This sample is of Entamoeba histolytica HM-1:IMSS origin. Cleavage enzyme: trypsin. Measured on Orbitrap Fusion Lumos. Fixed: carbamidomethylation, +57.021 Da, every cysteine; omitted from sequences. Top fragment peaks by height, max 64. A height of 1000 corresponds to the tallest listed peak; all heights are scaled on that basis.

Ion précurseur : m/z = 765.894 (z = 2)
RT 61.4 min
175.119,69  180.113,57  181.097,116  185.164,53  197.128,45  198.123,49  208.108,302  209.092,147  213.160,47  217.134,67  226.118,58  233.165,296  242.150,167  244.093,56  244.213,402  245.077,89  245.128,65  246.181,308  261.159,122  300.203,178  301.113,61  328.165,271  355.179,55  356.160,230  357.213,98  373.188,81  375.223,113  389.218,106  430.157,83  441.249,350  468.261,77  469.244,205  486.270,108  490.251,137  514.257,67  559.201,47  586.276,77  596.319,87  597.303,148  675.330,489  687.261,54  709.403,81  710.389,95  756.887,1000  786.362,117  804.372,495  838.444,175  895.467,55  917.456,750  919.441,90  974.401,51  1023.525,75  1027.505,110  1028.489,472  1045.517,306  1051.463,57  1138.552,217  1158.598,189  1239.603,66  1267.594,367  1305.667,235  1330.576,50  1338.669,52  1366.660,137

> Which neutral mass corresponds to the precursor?
1529.773 Da, found by subtracting 1.00728 from the m/z and multiplying the difference by 2.

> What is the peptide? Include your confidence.
QPFLQLEGQDEVK 0.99

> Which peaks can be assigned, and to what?
a2 = 198.123, b2-H2O = 208.108, b2-NH3 = 209.092, int(PF-CO) = 217.134, b2 = 226.118, int(FL-CO) = 233.165, int(LQ) = 242.150, int(QD) = 244.093, int(DE) = 245.077, int(PF) = 245.128, y2 = 246.181, int(FL) = 261.159, int(GQD) = 301.113, b3-H2O = 355.179, b3-NH3 = 356.160, y3-H2O = 357.213, b3 = 373.188, y3 = 375.223, int(FLQ) = 389.218, int(EGQD) = 430.157, b4-H2O = 468.261, b4-NH3 = 469.244, b4 = 486.270, y4 = 490.251, y9-H2O 2+ = 514.257, b5-H2O = 596.319, b5-NH3 = 597.303, y6 = 675.330, b6-H2O = 709.403, b6-NH3 = 710.389, parent-H2O 2+ = 756.887, y7-H2O = 786.362, y7 = 804.372, b7-H2O = 838.444, b8-H2O = 895.467, y8 = 917.456, b9-H2O = 1023.525, y9-H2O = 1027.505, y9-NH3 = 1028.489, y9 = 1045.517, b10-H2O = 1138.552, y10 = 1158.598, b11-H2O = 1267.594, y11 = 1305.667, b12-H2O = 1366.660

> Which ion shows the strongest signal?
mz=756.887; ion=parent-H2O 2+; description=the whole peptide after loss of water